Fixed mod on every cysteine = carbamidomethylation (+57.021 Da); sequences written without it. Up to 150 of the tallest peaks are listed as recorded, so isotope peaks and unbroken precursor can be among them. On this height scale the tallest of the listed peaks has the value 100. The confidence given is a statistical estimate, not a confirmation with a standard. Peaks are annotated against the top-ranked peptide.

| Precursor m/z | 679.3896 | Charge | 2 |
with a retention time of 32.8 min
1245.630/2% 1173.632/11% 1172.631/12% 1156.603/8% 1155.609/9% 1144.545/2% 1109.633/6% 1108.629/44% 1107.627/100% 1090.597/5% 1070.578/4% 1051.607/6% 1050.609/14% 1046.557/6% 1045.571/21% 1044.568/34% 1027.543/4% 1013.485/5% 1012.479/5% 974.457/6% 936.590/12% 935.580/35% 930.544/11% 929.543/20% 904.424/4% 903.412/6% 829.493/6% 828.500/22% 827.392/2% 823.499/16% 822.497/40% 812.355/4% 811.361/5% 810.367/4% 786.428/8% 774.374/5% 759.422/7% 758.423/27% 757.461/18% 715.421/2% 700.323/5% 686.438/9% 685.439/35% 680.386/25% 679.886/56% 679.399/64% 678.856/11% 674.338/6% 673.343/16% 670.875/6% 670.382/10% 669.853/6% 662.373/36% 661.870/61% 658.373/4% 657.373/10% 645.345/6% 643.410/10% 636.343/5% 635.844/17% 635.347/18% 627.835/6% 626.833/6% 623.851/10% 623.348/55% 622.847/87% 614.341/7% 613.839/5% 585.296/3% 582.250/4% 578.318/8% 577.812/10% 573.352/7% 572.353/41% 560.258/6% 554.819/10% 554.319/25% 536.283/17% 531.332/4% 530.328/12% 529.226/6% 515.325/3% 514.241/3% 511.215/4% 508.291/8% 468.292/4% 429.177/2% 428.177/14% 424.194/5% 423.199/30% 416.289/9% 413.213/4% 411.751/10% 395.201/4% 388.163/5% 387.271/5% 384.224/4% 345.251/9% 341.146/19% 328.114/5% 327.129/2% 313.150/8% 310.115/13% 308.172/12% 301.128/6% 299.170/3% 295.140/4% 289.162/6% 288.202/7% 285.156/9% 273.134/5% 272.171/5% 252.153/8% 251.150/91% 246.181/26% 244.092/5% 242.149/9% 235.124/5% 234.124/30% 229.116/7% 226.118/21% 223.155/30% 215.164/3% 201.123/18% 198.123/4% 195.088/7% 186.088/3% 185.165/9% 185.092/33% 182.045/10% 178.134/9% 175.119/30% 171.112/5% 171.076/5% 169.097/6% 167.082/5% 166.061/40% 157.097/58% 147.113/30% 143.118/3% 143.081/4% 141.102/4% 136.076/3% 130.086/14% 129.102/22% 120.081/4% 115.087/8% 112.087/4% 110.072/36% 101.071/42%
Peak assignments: immonium Q = 101.071; immonium H = 110.072; immonium R-NH3 = 112.087; LG-CO internal = 143.118; LG internal = 171.112; y1 = 175.119; GQ internal = 186.088; HG internal = 195.088; DL-CO internal = 201.123; a2 = 223.155; DL internal = 229.116; b2 = 251.150; b2 13C = 252.153; GQV internal = 285.156; y2 = 288.202; LGQ internal = 299.170; b3 = 308.172; HGD internal = 310.115; y3 = 387.271; a4 = 395.201; y7++ = 411.751; b4 = 423.199; y8++ = 468.292; a5 = 508.291; y4 = 515.325; b5 = 536.283; y10++ = 554.319; y10++ 13C = 554.819; y5 = 572.353; y5 13C = 573.352; y11-H2O++ = 613.839; y11-H2O++ 13C = 614.341; y11++ = 622.847; y11++ 13C = 623.348; y11++ 13C2 = 623.851; a6 = 645.345; p-H2O++ = 670.382; p-NH3++ = 670.875; b6 = 673.343; y6 = 685.439; y6 13C = 686.438; b7 = 786.428; y7 = 822.497; y7 13C = 823.499; y8 = 935.580; y8 13C = 936.590; y9 = 1050.609; y9 13C = 1051.607; b10 = 1070.578; y10-NH3 = 1090.597; y10 = 1107.627; y10 13C = 1108.629; y10 13C2 = 1109.633
Putative peptide: LHGDLHLGQVLR (99%)
Elemental formula: C60H100N20O16
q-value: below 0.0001
Protein match: Maltokinase (FRAAL5901, Q0RDE3)
Location: 315-326
Taxon: Frankia alni
Order not fixed by the main ion series: none
Likely co-fragmented peptide: SPQDTANLNAVVK, 2+, precursor 678.86. Ions: y1 = 147.113; b2 = 185.092; y2 = 246.181; b3 = 313.150; y3 = 345.251; y4 = 416.289; b4 = 428.177; b5 = 529.226; y5 = 530.328; y6 = 643.410; y7 = 757.461; b8 = 827.392; y8 = 828.500; y9 = 929.543; y10 = 1044.568; y11 = 1172.631

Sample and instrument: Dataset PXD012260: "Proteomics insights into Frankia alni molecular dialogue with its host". Sample origin: Frankia alni ACN14a. Proteolytic enzyme: trypsin. The mass spectrometer was Q Exactive.